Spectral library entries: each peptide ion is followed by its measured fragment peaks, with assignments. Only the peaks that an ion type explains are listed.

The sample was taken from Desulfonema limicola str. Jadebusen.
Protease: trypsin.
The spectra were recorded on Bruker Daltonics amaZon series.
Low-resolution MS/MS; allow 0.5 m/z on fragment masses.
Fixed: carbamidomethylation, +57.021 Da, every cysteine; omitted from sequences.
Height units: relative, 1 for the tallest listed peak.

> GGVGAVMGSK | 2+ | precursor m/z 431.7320
130.21=0.06[y1-NH3] 147.04=0.11[y1] 214.00=0.16[b3] 291.12=0.24[y3] 314.25=0.08[a5] 342.20=0.65[b5] 413.23=0.09[a6] 422.27=0.64[y4]
441.27=0.13[b6] 503.32=0.07[y5-H2O] 572.36=0.28[b7] 592.44=0.33[y6] 629.42=0.10[b8] 649.45=0.93[y7] 716.42=0.11[b9] 748.53=1.00[y8]
Probability correct: 99%

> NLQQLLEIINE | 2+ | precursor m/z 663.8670
245.01=0.05[y2-NH3] 262.12=0.31[y2] 356.21=0.06[b3] 375.24=0.18[y3] 484.24=0.05[b4] 488.32=0.36[y4] 617.41=1.00[y5] 655.15=0.09[p-H2O(2+)]
693.51=0.04[b6-NH3] 710.54=0.83[b6] 730.53=0.11[y6] 839.42=0.36[b7] 952.62=0.18[b8]
Probability correct: 99%

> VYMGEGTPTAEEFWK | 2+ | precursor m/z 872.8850
462.39=0.13[y3-H2O] 504.42=0.05[y8(2+)] 580.35=0.11[b5] 676.48=0.09[y12(2+)] 720.50=0.32[y5-H2O or b7-H2O] 738.53=0.22[y5] 863.98=1.00[p-H2O(2+)] 919.51=0.05[b9-NH3]
989.57=0.12[b10-H2O or y8-H2O] 1007.59=0.80[y8] 1108.76=0.07[y9] 1136.57=0.06[b11] 1165.70=0.14[y10] 1482.83=0.34[y13]
Probability correct: 99%